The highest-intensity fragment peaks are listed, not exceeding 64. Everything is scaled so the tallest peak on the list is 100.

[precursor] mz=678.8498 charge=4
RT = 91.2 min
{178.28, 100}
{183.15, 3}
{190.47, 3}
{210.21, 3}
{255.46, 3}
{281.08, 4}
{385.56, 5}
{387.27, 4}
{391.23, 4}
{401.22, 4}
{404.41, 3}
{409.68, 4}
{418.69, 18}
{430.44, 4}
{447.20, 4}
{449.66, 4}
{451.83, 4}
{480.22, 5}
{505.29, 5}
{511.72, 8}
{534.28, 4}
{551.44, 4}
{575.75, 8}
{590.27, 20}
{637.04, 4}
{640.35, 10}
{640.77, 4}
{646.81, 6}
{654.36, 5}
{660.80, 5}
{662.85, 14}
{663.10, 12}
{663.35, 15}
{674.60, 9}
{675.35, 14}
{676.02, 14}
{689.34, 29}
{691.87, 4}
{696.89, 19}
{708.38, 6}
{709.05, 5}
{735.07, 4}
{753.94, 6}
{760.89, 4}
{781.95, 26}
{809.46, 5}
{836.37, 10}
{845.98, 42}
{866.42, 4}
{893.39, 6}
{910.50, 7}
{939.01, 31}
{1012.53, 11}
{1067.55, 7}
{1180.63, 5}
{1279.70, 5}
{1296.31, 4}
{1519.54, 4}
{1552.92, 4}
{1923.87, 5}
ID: NRDGFVM(ox)GEGAGIIVLEELEHALAR, fairly high
Elemental formula: C117H190N34O38S
Theoretical neutral mass: 2711.3701 Da
Measured neutral mass: 2711.370 Da
Order not shown by the fragments: N1-F5, G10-A11, G12-I13, L19-R25
Peak assignments:
{178.28, 100} = none
{183.15, 3} = none
{190.47, 3} = none
{210.21, 3} = none
{255.46, 3} = none
{281.08, 4} = none
{385.56, 5} = none
{387.27, 4} = none
{391.23, 4} = none
{401.22, 4} = none
{404.41, 3} = none
{409.68, 4} = b7-H2O 2+
{418.69, 18} = b7 2+
{430.44, 4} = none
{447.20, 4} = b8 2+
{449.66, 4} = none
{451.83, 4} = none
{480.22, 5} = none
{505.29, 5} = none
{511.72, 8} = b9 2+
{534.28, 4} = y9 2+
{551.44, 4} = none
{575.75, 8} = b11 2+
{590.27, 20} = b5
{637.04, 4} = none
{640.35, 10} = y11 2+
{640.77, 4} = none
{646.81, 6} = none
{654.36, 5} = none
{660.80, 5} = b13 2+
{662.85, 14} = p-CH4SO 4+
{663.10, 12} = p-CH4SO 4+ isotope
{663.35, 15} = p-CH4SO 4+ 2nd isotope
{674.60, 9} = p-NH3 4+
{675.35, 14} = y19 3+
{676.02, 14} = none
{689.34, 29} = b6
{691.87, 4} = none
{696.89, 19} = y12 2+
{708.38, 6} = y20 3+
{709.05, 5} = none
{735.07, 4} = none
{753.94, 6} = none
{760.89, 4} = none
{781.95, 26} = y14 2+
{809.46, 5} = y7
{836.37, 10} = b7
{845.98, 42} = y16 2+
{866.42, 4} = none
{893.39, 6} = b8
{910.50, 7} = y17 2+
{939.01, 31} = y18 2+
{1012.53, 11} = y19 2+
{1067.55, 7} = y9
{1180.63, 5} = y10
{1279.70, 5} = y11
{1296.31, 4} = none
{1519.54, 4} = none
{1552.92, 4} = none
{1923.87, 5} = none

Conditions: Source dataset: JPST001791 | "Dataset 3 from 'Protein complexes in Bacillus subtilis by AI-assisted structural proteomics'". Sample source (organism): Bacillus subtilis subsp. subtilis str. 168. Experimental condition: strain: 168; material: cells, soluble proteome; treatment: in-cell crosslinking with DSSO; extract: crosslinked peptides enriched by cation exchange and size exclusion chromatography. The proteins were cleaved with trypsin. Measurements were performed with Orbitrap Fusion Lumos as the instrument.